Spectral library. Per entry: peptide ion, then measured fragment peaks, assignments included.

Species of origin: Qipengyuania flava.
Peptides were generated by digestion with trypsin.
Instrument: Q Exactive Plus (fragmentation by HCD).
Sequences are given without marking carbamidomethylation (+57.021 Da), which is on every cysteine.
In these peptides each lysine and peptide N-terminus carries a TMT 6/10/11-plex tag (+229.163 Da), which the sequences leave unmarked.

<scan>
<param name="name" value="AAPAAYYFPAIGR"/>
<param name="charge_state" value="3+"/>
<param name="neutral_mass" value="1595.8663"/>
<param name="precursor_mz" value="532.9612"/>
<productMz>102.055 103.054 112.087 119.049 120.081 132.081 136.075 141.102 157.134 158.092 159.092 169.097 175.119 175.156 215.113 230.169 232.139 245.128 248.181 257.160 258.107 273.210 282.180 283.144 299.138 301.207 315.259 316.162 328.197 343.254 344.252 345.223 354.186 372.244 376.275 401.256 413.723 416.261 427.720 433.296 447.245 469.297 473.328 474.294 489.291 489.361 495.289 496.284 512.338 513.313 538.830 540.334 546.382 547.273 574.344 574.835 583.374 602.349 610.366 611.370 614.346 620.358 659.411 660.381 694.338 703.392 707.363 719.400 719.913 720.900 721.374 731.392 746.441 773.431 774.432 823.438 845.436 854.430 909.497 937.491 986.514</productMz>
<I>18 17 13 88 291 18 1000 47 12 13 154 110 109 10 17 174 17 12 15 103 14 14 46 28 30 75 11 12 12 47 28 38 50 193 115 10 16 93 15 267 16 12 11 44 54 32 15 34 46 455 42 197 70 28 26 14 78 16 42 443 10 13 14 163 12 10 17 34 13 29 42 52 64 12 269 102 76 15 15 42 11</I>
<label>"" "" "immonium R-NH3" "" "immonium F" "" "immonium Y" "int. AP-CO" "" "y1-NH3+" "" "int. AP" "y1+" "" "y2-NH3+" "tag ion" "y2+" "int. FP" "" "y5++" "" "a1+" "int. PAI" "" "" "b1+" "" "" "y3-NH3+" "" "a2+" "y3+" "" "b2+" "" "" "" "y4+" "" "" "" "b3+" "" "" "" "" "" "y5-NH3+" "a4+" "y5+" "" "b4+" "" "" "" "" "a5+" "" "" "b5+" "" "" "" "y6+" "" "" "" "" "" "" "" "" "a6+" "" "b6+" "y7+" "" "" "a7+" "b7+" "y8+"</label>
</scan>
Confidence: 99%

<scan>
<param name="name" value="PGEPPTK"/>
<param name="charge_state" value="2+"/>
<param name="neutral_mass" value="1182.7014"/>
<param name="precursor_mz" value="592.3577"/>
<productMz>101.071 110.071 112.076 112.087 116.071 116.414 120.081 158.092 167.541 175.107 175.119 175.156 185.091 188.160 195.076 198.087 205.639 213.087 217.450 219.636 226.082 226.155 230.170 239.095 243.134 248.181 262.181 273.212 276.178 278.111 285.009 285.479 295.103 299.061 301.206 304.160 318.724 332.721 355.068 376.275 383.244 384.244 397.243 410.270 418.203 438.265 438.759 477.325 485.292 513.286 514.297 523.355 539.330 546.265 551.350 560.841 574.376 586.038 610.337 615.281 664.434 671.428 672.307 773.355 793.484 824.469 857.506 874.400 876.391 954.546 985.438 1003.446 1025.576 1026.581 1028.594 1029.576 1080.141 1116.533 1117.540</productMz>
<I>17 102 14 17 14 11 28 17 14 12 139 61 22 43 19 17 129 20 11 93 13 51 468 23 23 56 21 47 110 12 83 13 19 24 237 16 24 27 86 79 14 68 29 148 49 1000 21 17 175 415 132 67 110 29 246 21 124 16 18 130 53 558 202 113 14 25 22 93 21 72 20 102 29 177 121 30 15 19 21</I>
<label>"" "" "" "" "" "" "" "" "" "" "" "" "" "" "" "" "" "" "" "" "" "" "tag ion" "" "" "" "" "" "" "" "" "" "" "" "" "" "" "" "" "y1+" "" "b2+" "" "" "" "" "" "y2+" "a3+" "b3+" "" "" "" "" "" "" "y3+" "" "b4+" "" "" "y4+" "" "" "" "" "" "" "" "" "" "" "" "" "" "" "" "" ""</label>
</scan>
Confidence: 99%